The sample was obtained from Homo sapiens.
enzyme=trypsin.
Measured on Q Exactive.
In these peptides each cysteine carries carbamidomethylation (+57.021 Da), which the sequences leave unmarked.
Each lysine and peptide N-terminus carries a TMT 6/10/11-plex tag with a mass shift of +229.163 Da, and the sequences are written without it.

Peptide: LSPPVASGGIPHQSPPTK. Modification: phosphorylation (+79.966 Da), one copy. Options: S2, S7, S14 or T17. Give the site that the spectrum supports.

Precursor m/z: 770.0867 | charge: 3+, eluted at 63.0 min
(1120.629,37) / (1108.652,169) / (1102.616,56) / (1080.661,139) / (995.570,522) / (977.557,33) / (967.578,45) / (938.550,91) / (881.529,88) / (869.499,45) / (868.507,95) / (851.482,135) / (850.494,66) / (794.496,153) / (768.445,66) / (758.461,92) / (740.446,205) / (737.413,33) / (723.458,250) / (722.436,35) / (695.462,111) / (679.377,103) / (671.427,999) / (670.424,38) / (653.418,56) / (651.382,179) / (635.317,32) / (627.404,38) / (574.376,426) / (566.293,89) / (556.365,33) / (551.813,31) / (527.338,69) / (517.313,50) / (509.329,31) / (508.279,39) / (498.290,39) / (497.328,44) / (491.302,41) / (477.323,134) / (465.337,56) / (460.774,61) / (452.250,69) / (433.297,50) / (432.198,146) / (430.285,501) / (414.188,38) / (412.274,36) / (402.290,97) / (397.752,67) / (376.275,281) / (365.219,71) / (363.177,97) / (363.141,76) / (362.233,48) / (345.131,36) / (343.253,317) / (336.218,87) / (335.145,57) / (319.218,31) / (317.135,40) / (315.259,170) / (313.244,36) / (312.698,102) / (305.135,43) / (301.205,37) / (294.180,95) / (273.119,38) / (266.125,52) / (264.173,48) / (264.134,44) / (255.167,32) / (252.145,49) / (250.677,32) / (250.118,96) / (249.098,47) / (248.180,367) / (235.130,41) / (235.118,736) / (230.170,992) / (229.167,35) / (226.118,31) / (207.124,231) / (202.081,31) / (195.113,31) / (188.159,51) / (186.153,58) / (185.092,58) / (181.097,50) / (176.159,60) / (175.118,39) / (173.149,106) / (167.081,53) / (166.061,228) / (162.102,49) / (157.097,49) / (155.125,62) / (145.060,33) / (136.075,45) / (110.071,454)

The observation of y2 at 477.323, y3 at 574.376 and y4 at 671.427 is consistent with S14 and inconsistent with T17. Supporting ion data: b8 at 938.550, b9 at 995.570 and b10 at 1108.652. Fit: S14, not S7. A modification at S14 accounts for b2 at 430.285, b5 at 723.458 and b9 at 995.570, whereas one at S2 does not. The location is S14: LSPPVASGGIPHQS[Phospho]PPTK.

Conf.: 99%
Peak assignments:
immonium H 110.071
internal-SG 145.060
internal-SP-CO 157.097
internal-SP-H2O 167.081
internal-SP 185.092
internal-PP 195.113
internal-SGG 202.081
internal-PH-CO 207.124
tag ion 230.170
internal-PH 235.118
internal-HQ 266.125
internal-ASGG 273.119
internal-PPV 294.180
a1 315.259
y4²⁺ 336.218
b1 343.253
internal-PHQ 363.177
internal-PPVA 365.219
y1 376.275
a2 402.290
b2-H2O 412.274
b2 430.285
internal-PPVAS 452.250
y2 477.323
b3-H2O 509.329
b3 527.338
y8-H3PO4²⁺ 551.813
y3-H2O 556.365
y3 574.376
y4-H2O 653.418
y4 671.427
a5 695.462
b5 723.458
y5-H3PO4 740.446
b6 794.496
y6-H3PO4 868.507
b7 881.529
b8 938.550
a9 967.578
b9-H2O 977.557
b9 995.570
a10 1080.661
y8-H3PO4 1102.616
b10 1108.652